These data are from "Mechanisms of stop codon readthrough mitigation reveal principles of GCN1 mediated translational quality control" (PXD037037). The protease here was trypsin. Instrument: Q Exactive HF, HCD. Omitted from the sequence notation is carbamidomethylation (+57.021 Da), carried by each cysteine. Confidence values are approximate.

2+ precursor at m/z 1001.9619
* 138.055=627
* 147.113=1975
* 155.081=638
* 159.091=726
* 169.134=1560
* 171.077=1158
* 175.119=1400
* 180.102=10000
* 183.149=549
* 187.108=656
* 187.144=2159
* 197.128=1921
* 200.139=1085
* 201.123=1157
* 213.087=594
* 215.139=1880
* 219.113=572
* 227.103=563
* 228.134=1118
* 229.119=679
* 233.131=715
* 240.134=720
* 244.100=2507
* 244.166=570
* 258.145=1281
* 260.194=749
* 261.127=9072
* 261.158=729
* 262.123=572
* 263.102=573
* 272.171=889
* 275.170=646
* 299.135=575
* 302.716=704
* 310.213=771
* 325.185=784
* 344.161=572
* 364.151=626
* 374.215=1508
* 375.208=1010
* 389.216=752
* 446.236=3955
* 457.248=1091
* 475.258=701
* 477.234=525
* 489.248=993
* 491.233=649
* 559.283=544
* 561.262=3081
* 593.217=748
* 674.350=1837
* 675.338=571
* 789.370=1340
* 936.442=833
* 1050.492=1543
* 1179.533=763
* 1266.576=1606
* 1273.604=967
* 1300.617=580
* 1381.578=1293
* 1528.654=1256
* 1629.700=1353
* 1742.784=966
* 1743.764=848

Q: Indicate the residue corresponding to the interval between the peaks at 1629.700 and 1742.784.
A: The two peaks differ by 113.084; this matches leucine or isoleucine (L/I), residue mass 113.084.

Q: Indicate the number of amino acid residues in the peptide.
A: Length: 17 residues.

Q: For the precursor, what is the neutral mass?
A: 2001.909 Da, from (m/z − 1.00728) × 2.

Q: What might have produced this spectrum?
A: {"LM[Oxidation]LTFDSENFDIDGNQK": "99%"}

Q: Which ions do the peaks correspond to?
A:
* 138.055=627 [none]
* 147.113=1975 [y1]
* 155.081=638 [none]
* 159.091=726 [none]
* 169.134=1560 [none]
* 171.077=1158 [none]
* 175.119=1400 [none]
* 180.102=10000 [none]
* 183.149=549 [none]
* 187.108=656 [none]
* 187.144=2159 [internal LT-CO]
* 197.128=1921 [b2-CH4SO]
* 200.139=1085 [none]
* 201.123=1157 [internal DI-CO]
* 213.087=594 [none]
* 215.139=1880 [internal LT]
* 219.113=572 [none]
* 227.103=563 [none]
* 228.134=1118 [none]
* 229.119=679 [internal DI]
* 233.131=715 [a2]
* 240.134=720 [none]
* 244.100=2507 [none]
* 244.166=570 [none]
* 258.145=1281 [y2-NH3]
* 260.194=749 [none]
* 261.127=9072 [b2]
* 261.158=729 [none]
* 262.123=572 [none]
* 263.102=573 [internal FD]
* 272.171=889 [none]
* 275.170=646 [y2]
* 299.135=575 [none]
* 302.716=704 [none]
* 310.213=771 [b3-CH4SO]
* 325.185=784 [none]
* 344.161=572 [none]
* 364.151=626 [internal TFD]
* 374.215=1508 [b3]
* 375.208=1010 [none]
* 389.216=752 [y3]
* 446.236=3955 [y4]
* 457.248=1091 [b4-H2O]
* 475.258=701 [b4]
* 477.234=525 [internal LTFD]
* 489.248=993 [none]
* 491.233=649 [none]
* 559.283=544 [none]
* 561.262=3081 [y5]
* 593.217=748 [none]
* 674.350=1837 [y6]
* 675.338=571 [none]
* 789.370=1340 [y7]
* 936.442=833 [y8]
* 1050.492=1543 [y9]
* 1179.533=763 [y10]
* 1266.576=1606 [y11]
* 1273.604=967 [none]
* 1300.617=580 [none]
* 1381.578=1293 [y12]
* 1528.654=1256 [y13]
* 1629.700=1353 [y14]
* 1742.784=966 [y15]
* 1743.764=848 [none]

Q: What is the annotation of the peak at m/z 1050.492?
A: m/z 1050.492 is identified as y9, representing the last 9 residues (NFDIDGNQK), charge 1+.

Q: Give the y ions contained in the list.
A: y1, y2, y3, y4, y5, y6, y7, y8, y9, y10, y11, y12, y13, y14 and y15.

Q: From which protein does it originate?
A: Cubilin homolog (cubn-1, Q20911, Caenorhabditis elegans), residues 2510 to 2526.

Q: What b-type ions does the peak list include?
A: b2, b3 and b4.